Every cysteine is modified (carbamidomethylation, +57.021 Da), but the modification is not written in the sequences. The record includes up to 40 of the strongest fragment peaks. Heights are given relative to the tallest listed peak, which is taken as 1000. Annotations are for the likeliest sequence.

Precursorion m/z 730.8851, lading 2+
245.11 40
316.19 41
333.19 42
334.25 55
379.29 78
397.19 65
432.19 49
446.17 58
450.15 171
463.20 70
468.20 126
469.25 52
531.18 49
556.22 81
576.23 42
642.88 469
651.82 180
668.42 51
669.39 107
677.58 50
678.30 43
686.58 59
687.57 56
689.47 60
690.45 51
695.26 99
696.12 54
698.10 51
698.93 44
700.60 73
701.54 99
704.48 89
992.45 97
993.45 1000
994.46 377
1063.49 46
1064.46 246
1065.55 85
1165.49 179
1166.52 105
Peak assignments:
- 556.22: y4
- 669.39: y5
- 993.45: y8
- 1064.46: y9
- 1165.49: y10
- 651.82: y11++
- 695.26: y12++
- 397.19: b4
- 468.20: b5
- 642.88: y11-H2O++
- 379.29: b4-H2O
- 450.15: b5-H2O
- 469.25: b5 iso1
- 994.46: y8 iso1
- 1065.55: y9 iso1
- 1166.52: y10 iso1
Likeliest peptide: ASHTAPQVLFSHR[Label:13C(6)15N(4)], 98%
Molecular formula: C58[13C]6H99N17[15N]4O18
Calculated mass: 1459.7560 Da
Precursor error: -0.2 ppm
Matched intensity: 71%
Cleavages seen: 7 of 12
Measured neutral mass: 1459.756 Da

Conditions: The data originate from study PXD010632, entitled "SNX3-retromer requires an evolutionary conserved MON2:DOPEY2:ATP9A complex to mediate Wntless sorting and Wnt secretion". The sample analysed here came from Homo sapiens. SILAC-labelled (light/medium/heavy) RPE-1 cells lysed in NP40 buffer; GFP nanotrap immunoisolation; pooled beads eluted in LDS buffer; SDS-PAGE separation; LC-MS/MS on LTQ Orbitrap Velos. Conditions of this sample: strain: RPE-1; material: cell lysate; extract: GFP nanotrap immunoprecipitation; silac channels: GFP (light), GFP-SNX3 (medium), GFP-SNX12 (heavy). Protease for the digest: trypsin. Peptides were fragmented with CID and the spectra were recorded on LTQ Orbitrap Velos. Fragments were measured at unit resolution, so match them within 0.5 m/z.